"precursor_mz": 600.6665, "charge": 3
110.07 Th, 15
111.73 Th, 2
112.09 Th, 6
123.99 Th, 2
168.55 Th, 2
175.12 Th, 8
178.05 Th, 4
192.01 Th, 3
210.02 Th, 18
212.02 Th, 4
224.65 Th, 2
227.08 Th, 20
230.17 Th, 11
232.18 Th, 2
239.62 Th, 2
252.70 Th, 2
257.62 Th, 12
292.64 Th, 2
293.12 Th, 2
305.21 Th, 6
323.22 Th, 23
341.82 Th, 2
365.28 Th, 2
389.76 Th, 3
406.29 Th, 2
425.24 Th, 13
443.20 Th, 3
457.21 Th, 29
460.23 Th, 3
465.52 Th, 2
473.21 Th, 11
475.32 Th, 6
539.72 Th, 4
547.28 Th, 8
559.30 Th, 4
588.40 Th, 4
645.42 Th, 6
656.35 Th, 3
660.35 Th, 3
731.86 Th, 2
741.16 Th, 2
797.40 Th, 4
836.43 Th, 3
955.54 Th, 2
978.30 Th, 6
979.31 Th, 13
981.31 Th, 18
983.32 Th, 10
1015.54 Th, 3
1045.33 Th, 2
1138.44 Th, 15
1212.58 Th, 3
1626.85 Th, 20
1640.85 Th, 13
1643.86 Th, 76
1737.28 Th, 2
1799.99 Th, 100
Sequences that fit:
1) [+304.2071]-IGIGPSSSHTVGPMR	90%
Monoisotopic mass: 1798.9684 Da
Precursor error: +5.1 ppm
Bond coverage: 8 of 14
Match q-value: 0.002
Residues the ladder does not order: I1-G2, P5-S8, G12-M14
Peak assignments:
110.07 Th, 15 <H immonium>
111.73 Th, 2 <unassigned>
112.09 Th, 6 <R-NH3 immonium>
123.99 Th, 2 <unassigned>
168.55 Th, 2 <unassigned>
175.12 Th, 8 <y1>
178.05 Th, 4 <unassigned>
192.01 Th, 3 <unassigned>
210.02 Th, 18 <unassigned>
212.02 Th, 4 <unassigned>
224.65 Th, 2 <unassigned>
227.08 Th, 20 <unassigned>
230.17 Th, 11 <unassigned>
232.18 Th, 2 <unassigned>
239.62 Th, 2 <unassigned>
252.70 Th, 2 <unassigned>
257.62 Th, 12 <unassigned>
292.64 Th, 2 <unassigned>
293.12 Th, 2 <unassigned>
305.21 Th, 6 <tag ion>
323.22 Th, 23 <unassigned>
341.82 Th, 2 <unassigned>
365.28 Th, 2 <unassigned>
389.76 Th, 3 <unassigned>
406.29 Th, 2 <unassigned>
425.24 Th, 13 <unassigned>
443.20 Th, 3 <y4-NH3>
457.21 Th, 29 <unassigned>
460.23 Th, 3 <y4>
465.52 Th, 2 <unassigned>
473.21 Th, 11 <unassigned>
475.32 Th, 6 <b2>
539.72 Th, 4 <unassigned>
547.28 Th, 8 <unassigned>
559.30 Th, 4 <y5>
588.40 Th, 4 <b3>
645.42 Th, 6 <b4>
656.35 Th, 3 <unassigned>
660.35 Th, 3 <y6>
731.86 Th, 2 <unassigned>
741.16 Th, 2 <unassigned>
797.40 Th, 4 <y7>
836.43 Th, 3 <unassigned>
955.54 Th, 2 <unassigned>
978.30 Th, 6 <unassigned>
979.31 Th, 13 <unassigned>
981.31 Th, 18 <unassigned>
983.32 Th, 10 <unassigned>
1015.54 Th, 3 <unassigned>
1045.33 Th, 2 <unassigned>
1138.44 Th, 15 <unassigned>
1212.58 Th, 3 <y12>
1626.85 Th, 20 <unassigned>
1640.85 Th, 13 <unassigned>
1643.86 Th, 76 <unassigned>
1737.28 Th, 2 <unassigned>
1799.99 Th, 100 <unassigned>

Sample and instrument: The proteins had been digested by trypsin. The experiment used Orbitrap Exploris 480 as its mass spectrometer. These are deconvoluted peaks, so an ion of higher charge, the precursor included, can appear at its 1+ m/z.